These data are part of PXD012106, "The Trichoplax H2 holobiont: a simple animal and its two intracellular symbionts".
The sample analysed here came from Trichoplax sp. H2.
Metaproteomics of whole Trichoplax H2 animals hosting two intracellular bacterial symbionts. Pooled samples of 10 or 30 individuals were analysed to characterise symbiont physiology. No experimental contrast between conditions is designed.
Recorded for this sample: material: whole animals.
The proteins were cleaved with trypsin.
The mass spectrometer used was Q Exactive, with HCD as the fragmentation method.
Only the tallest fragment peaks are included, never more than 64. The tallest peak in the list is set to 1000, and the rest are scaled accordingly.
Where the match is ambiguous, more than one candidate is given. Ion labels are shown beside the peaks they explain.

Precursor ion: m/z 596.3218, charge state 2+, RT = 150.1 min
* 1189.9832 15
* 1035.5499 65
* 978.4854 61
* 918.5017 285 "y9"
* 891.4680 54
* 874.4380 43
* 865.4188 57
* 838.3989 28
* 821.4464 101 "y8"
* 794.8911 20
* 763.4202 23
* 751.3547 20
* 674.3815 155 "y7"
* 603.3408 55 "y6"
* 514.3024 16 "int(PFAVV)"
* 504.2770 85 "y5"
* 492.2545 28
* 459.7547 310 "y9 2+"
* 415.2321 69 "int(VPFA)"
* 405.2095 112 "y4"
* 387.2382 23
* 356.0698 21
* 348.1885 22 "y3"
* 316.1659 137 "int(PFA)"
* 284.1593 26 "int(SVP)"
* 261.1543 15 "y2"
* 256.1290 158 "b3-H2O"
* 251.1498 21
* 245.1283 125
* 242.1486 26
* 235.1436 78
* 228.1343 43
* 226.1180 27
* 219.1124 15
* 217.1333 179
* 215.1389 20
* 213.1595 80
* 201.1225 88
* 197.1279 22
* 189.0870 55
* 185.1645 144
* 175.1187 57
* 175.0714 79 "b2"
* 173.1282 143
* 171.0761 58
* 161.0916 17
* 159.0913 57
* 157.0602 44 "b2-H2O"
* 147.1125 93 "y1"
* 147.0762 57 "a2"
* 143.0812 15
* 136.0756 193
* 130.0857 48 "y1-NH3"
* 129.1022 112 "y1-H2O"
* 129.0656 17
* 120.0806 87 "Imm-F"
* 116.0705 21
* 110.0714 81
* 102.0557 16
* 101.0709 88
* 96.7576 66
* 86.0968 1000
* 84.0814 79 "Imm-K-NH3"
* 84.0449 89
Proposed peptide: SSVPFAVVGSNK
Reliability: 99%
Monoisotopic mass: 1190.6295 Da; Error: -0.4 ppm; Matched intensity: 39%; Bonds covered: 10 of 11; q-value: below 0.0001; Neutral mass: 1190.629 Da